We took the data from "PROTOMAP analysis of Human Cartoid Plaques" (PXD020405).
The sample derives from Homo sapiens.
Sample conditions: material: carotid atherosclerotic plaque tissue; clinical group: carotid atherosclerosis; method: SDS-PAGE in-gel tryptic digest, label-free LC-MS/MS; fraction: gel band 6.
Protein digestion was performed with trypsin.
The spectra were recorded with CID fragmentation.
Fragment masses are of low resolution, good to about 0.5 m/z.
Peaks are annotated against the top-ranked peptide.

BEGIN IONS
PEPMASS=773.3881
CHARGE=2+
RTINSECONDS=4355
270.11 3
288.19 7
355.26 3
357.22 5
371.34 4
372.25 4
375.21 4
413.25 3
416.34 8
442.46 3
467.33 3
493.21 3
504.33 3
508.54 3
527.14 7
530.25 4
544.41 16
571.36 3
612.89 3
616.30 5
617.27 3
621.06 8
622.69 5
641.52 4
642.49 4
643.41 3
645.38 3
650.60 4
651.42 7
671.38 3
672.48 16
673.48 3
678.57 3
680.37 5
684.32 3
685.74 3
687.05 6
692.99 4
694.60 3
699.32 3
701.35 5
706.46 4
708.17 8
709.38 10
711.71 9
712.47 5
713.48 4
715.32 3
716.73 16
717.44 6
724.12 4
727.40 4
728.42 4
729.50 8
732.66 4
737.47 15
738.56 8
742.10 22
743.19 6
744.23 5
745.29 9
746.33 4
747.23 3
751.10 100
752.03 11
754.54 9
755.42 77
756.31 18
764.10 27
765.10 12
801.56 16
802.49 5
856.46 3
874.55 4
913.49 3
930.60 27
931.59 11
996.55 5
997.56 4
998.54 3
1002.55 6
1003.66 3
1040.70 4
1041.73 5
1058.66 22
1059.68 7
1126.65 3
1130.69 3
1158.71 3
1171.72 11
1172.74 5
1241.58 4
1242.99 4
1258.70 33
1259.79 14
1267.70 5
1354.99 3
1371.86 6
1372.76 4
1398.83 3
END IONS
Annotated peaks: {"y3+": 416.34, "y4+": 544.41, "y5+": 672.48, "y6+": 801.56, "y7+": 930.60, "y8+": 1058.66, "y9+": 1171.72, "y10+": 1258.70, "b2+": 288.19, "b3+": 375.21, "b7+": 874.55, "b8+": 1002.55, "b9+": 1130.69, "b11+": 1371.86, "y7-NH3+": 913.49, "y8-H2O+": 1040.70, "y11-H2O++": 708.17, "b3-H2O+": 357.22, "b6-H2O+": 727.40, "b6-NH3+": 728.42, "b7-H2O+": 856.46, "y5+ 13C": 673.48, "y6+ 13C": 802.49, "y7+ 13C": 931.59, "b8+ 13C": 1003.66, "y8+ 13C": 1059.68, "y9+ 13C": 1172.74, "y10+ 13C": 1259.79, "b11+ 13C": 1372.76}
Peptide call: IC[Propionamide]SLQEEQQQLR (likely)
Observed mass: 1544.762 Da